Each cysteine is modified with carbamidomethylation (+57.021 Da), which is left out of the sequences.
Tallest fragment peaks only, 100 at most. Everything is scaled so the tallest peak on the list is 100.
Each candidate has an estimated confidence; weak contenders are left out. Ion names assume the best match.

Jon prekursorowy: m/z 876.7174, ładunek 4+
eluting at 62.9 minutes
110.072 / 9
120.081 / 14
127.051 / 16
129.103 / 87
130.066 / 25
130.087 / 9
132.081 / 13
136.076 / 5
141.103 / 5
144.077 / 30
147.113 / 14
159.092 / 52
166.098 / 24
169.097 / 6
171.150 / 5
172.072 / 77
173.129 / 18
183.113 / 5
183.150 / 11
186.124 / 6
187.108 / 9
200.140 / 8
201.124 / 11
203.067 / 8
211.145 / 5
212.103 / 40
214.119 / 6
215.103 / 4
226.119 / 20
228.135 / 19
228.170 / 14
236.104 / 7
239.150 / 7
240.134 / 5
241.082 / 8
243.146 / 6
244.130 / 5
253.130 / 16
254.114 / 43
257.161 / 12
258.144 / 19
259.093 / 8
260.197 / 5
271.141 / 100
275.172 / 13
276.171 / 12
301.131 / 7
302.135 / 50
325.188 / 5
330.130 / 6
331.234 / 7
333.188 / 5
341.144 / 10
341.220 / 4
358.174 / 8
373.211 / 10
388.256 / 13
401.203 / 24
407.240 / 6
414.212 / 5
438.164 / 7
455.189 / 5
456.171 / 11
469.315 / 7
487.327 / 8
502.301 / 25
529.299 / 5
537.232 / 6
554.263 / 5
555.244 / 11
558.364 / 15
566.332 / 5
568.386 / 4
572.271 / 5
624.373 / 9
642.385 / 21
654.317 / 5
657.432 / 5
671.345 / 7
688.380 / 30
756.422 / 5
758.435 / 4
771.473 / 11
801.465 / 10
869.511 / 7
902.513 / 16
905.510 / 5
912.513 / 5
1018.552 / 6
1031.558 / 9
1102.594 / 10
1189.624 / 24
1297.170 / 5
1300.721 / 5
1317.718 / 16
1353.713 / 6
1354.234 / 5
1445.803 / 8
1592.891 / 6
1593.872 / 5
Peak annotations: imm. F (120.081), y1-18 (129.103), y1-17 (130.087), a2 (144.077), y1 (147.113), imm. W (159.092), internal VS-18 (169.097), b2 (172.072), internal VS (187.108), internal IN-28 (200.140), internal SD (203.067), internal DV (215.103), internal GVS-18 (226.119), internal IN (228.135), internal VK (228.170), internal EE-18 (241.082), a3 (243.146), internal GVS (244.130), b3-18 (253.130), b3-17 (254.114), y2-18 (257.161), y2-17 (258.144), internal EE (259.093), b3 (271.141), y2 (275.172), internal FK (276.171), internal WN (301.131), internal VSD (302.135), internal EEA (330.130), b4-17 (341.144), internal INL (341.220), b4 (358.174), y3 (388.256), internal VSDV (401.203), internal LWN (414.212), b5-18 (455.189), b5-17 (456.171), internal KINL (469.315), y4 (502.301), b6-18 (554.263), b6-17 (555.244), b6 (572.271), b7-17 (654.317), b7 (671.345), y5 (688.380), y6 (801.465), y7 (902.513), b9 (912.513), y8 (1031.558), y9 (1102.594), y10 (1189.624), y11 (1317.718), y12 (1445.803), y13 (1592.891)
Likeliest peptide: NGVSDVVKINLNSEEEALFKKSAETLWNIQK (confident, 99%)
Elemental formula: C155H251N41O51 | Monoisotopic mass: 3502.8308 Da | Mass error: +2.8 ppm | Share of listed intensity explained: 70% | Protein's organism: Homo sapiens

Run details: In terms of species, the sample is from Homo sapiens. The enzyme used for digestion was trypsin. Fragmentation was done with HCD.